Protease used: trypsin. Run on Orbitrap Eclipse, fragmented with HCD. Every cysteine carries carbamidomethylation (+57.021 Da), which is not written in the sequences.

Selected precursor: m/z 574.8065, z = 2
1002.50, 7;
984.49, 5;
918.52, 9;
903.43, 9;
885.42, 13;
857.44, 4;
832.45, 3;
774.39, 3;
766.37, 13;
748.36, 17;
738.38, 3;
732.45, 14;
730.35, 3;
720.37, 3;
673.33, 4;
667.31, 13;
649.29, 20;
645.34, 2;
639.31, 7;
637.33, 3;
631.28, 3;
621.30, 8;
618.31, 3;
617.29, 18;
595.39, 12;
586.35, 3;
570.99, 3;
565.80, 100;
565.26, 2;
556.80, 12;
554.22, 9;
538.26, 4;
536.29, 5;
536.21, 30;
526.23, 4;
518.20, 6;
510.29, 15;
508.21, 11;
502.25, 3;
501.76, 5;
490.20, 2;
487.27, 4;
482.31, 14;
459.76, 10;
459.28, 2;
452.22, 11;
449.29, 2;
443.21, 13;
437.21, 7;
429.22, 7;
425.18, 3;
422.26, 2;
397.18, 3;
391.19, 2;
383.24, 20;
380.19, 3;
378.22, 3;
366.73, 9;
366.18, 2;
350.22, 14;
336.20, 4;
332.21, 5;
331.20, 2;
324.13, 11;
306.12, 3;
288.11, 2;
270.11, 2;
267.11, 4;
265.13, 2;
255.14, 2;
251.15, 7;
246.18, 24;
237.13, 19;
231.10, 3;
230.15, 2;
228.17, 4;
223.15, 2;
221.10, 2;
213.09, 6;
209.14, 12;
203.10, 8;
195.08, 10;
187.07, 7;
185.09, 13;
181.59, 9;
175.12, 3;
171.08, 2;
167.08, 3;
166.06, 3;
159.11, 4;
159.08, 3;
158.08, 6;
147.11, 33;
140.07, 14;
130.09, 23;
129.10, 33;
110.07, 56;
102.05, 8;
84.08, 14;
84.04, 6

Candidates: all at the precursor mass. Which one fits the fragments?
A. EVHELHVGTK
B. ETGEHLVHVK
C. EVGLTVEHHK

Option B.

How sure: 0.99
Annotated peaks: 565.80 precursor-H2O++; 110.07 Imm-H; 129.10 y1-H2O; 147.11 y1; 536.21 b5-H2O; 246.18 y2; 130.09 y1-NH3; 383.24 y3; 649.29 b6-H2O; 237.13 internal VH; 748.36 b7-H2O; 510.29 y9++; 732.45 y6; 482.31 y4; 350.22 internal HLV; 84.08 Imm-K-NH3; 766.37 b7; 667.31 b6; 443.21 b8-H2O++; 885.42 b8-H2O; 209.14 internal VH-CO; 595.39 y5; 324.13 internal GEH; 452.22 b8++; 459.76 y8++; 918.52 y8; 903.43 b8; 554.22 b5; 366.73 y6++; 102.05 a1; 203.10 a2; 437.21 internal GEHL; 187.07 internal GE; 251.15 internal HL; 1002.50 b9; 639.31 a6; 84.04 Imm-E-H2O; 213.09 b2-H2O; 984.49 b9-H2O; 501.76 b9++; 487.27 internal HLVH; 336.20 internal VHV; 228.17 y2-H2O; 267.11 internal EH; 526.23 a5; 231.10 b2; 380.19 internal EHL; 306.12 internal GEH-H2O; 159.08 internal TG; 738.38 a7; 425.18 internal TGEH; 223.15 internal HL-CO; 270.11 b3-H2O; 449.29 internal LVHV